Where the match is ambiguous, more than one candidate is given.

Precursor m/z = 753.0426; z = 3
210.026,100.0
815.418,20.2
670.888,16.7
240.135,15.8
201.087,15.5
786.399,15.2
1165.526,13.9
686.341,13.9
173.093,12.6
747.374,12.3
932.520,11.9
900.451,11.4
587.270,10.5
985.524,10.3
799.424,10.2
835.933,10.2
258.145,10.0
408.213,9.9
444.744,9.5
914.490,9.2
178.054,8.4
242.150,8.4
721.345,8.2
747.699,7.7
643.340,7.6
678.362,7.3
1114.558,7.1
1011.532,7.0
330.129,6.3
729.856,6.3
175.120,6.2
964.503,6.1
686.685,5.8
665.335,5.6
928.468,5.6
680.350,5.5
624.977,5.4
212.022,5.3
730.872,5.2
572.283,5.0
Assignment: AEEKEVIENTEAVHQQFQK (high, 99%)
Formula: C97H153N27O35
Calculated mass: 2256.1022 Da
Mass error: +1.7 ppm
Bond coverage: 12 of 18
Source protein: Serpin B13 (SERPINB13, Q9UIV8)
Residues: 70-88
Stretches of unproven order: A1-E2, N9-T10, Q15-K19
Fragment ions:
210.026,100.0 "unknown"
815.418,20.2 "y6"
670.888,16.7 "unknown"
240.135,15.8 "unknown"
201.087,15.5 "b2"
786.399,15.2 "y13^2"
1165.526,13.9 "unknown"
686.341,13.9 "b6"
173.093,12.6 "a2"
747.374,12.3 "p-17^3"
932.520,11.9 "unknown"
900.451,11.4 "y15^2"
587.270,10.5 "b5"
985.524,10.3 "y8"
799.424,10.2 "b7"
835.933,10.2 "y14^2"
258.145,10.0 "y2-17"
408.213,9.9 "y6^2"
444.744,9.5 "unknown"
914.490,9.2 "y7"
178.054,8.4 "unknown"
242.150,8.4 "unknown"
721.345,8.2 "y12-17^2"
747.699,7.7 "unknown"
643.340,7.6 "y16^3"
678.362,7.3 "y5"
1114.558,7.1 "y9"
1011.532,7.0 "unknown"
330.129,6.3 "b3"
729.856,6.3 "y12^2"
175.120,6.2 "unknown"
964.503,6.1 "y16^2"
686.685,5.8 "unknown"
665.335,5.6 "y11^2"
928.468,5.6 "b8"
680.350,5.5 "unknown"
624.977,5.4 "unknown"
212.022,5.3 "unknown"
730.872,5.2 "unknown"
572.283,5.0 "b10^2"

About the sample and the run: Organism of origin: Homo sapiens. The study examines how the respiratory sensitizer phthalic anhydride chemically modifies proteins in a reconstructed human epidermis model. Epidermis samples topically exposed to 13C-labelled phthalic anhydride were analysed by shotgun proteomics to find haptenated residues, alongside a control sample. Sample details: material: reconstructed human epidermis. Digested with trypsin. Data were collected on Q Exactive HF.